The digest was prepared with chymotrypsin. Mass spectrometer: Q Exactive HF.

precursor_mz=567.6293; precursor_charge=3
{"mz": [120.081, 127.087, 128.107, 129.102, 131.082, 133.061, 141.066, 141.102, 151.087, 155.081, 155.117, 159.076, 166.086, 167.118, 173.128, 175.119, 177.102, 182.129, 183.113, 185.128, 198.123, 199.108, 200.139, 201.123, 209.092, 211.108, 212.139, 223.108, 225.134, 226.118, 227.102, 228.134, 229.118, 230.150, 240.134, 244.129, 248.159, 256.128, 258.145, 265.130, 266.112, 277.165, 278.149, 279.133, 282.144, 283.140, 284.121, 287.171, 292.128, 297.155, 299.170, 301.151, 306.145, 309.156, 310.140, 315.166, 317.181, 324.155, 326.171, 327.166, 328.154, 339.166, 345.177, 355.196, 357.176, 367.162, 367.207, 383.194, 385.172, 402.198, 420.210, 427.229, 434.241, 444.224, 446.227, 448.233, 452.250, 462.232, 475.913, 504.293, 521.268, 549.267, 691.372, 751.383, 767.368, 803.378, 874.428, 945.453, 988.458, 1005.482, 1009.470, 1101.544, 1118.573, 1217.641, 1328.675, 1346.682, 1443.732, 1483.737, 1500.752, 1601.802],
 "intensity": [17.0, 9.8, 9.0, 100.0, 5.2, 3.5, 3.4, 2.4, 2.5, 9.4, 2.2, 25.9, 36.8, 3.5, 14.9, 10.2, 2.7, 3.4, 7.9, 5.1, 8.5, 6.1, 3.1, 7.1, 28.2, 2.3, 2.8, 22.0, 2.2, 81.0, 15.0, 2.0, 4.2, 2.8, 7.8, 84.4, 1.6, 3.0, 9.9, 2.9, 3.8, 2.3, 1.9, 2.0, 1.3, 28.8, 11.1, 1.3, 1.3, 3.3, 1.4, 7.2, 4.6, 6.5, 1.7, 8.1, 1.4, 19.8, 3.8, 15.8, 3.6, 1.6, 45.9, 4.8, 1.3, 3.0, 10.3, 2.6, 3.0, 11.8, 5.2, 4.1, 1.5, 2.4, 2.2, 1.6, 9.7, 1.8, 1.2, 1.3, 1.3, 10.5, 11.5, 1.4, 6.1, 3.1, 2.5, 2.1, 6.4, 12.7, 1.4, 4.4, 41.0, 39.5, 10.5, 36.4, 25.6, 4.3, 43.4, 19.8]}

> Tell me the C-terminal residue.
Arginine, written R.

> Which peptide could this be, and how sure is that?
VTGPEVINAESRAAMR
Probability: 99%

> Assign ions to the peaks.
- y1, 175.119
- y4, 448.233
- y6, 691.372
- y8++, 446.227
- y9, 1005.482
- y10, 1118.573
- y11, 1217.641
- y12, 1346.682
- y13, 1443.732
- y14, 1500.752
- y15, 1601.802
- b2, 201.123
- b3, 258.145
- b4, 355.196
- y7-NH3, 803.378
- y7-NH3++, 402.198
- y9-NH3, 988.458
- y10-NH3, 1101.544
- y12-H2O, 1328.675
- y14-NH3, 1483.737
- b2-H2O, 183.113
- b3-H2O, 240.134
- a2, 173.128
- a3, 230.150
- int TGP, 256.128
- int INA, 299.170
- int PEV, 326.171
- int GPEV, 383.194
- int TGPE, 385.172

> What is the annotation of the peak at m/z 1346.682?
m/z 1346.682: y12, the last 12 residues (EVINAESRAAMR), charge 1+.

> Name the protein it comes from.
Ketol-acid reductoisomerase (NADP(+)) (ilvC, Q9HVA2), residues 260 to 275.